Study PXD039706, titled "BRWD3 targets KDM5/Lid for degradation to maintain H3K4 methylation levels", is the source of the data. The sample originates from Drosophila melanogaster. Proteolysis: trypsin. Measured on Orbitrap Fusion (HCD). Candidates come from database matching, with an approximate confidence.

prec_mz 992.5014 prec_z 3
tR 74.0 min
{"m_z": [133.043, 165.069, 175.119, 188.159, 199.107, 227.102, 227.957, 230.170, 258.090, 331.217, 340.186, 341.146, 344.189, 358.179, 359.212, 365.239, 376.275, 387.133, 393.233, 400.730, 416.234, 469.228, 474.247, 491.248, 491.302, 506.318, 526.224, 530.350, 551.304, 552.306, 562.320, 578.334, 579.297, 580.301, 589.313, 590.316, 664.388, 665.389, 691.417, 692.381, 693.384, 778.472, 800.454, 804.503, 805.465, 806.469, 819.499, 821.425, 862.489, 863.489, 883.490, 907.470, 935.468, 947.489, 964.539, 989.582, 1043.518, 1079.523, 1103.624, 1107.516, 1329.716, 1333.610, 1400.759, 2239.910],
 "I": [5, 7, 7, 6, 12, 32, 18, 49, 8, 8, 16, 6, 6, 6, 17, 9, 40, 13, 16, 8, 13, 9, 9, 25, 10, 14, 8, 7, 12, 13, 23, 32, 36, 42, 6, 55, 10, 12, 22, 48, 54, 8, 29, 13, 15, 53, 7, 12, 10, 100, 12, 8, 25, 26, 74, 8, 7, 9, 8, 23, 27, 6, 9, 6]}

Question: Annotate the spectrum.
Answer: 376.275: y1, 491.302: y2, 578.334: y3, 691.417: y4, 804.503: y5, 989.582: y7, 1103.624: y8, 1329.716: y10, 1400.759: y11, 331.217: b1, 491.248: b2, 590.316: b3, 800.454: b5, 947.489: b6, 1107.516: b7, 1333.610: b9, 1079.523: y17-H2O(2+), 883.490: b6-CH4SO, 1043.518: b7-CH4SO, 562.320: a3, 340.186: int. PEL, 341.146: int. PEN, 358.179: int. PLM(ox), 387.133: int. C(cam)PE, 469.228: int. PELE, 526.224: int. PENGQ, 133.043: Imm-C(cam), 230.170: cleaved tag

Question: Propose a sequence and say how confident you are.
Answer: (tmt)-TC(cam)VPLM(ox)C(cam)PELEAPENGQLLSDK(tmt) [confident]

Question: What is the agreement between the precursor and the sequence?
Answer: Theoretical m/z = 992.5025, thus error = -1.1 ppm.

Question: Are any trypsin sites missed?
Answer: It has none.

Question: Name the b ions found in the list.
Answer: b1, b2, b3, b5, b6, b7 and b9.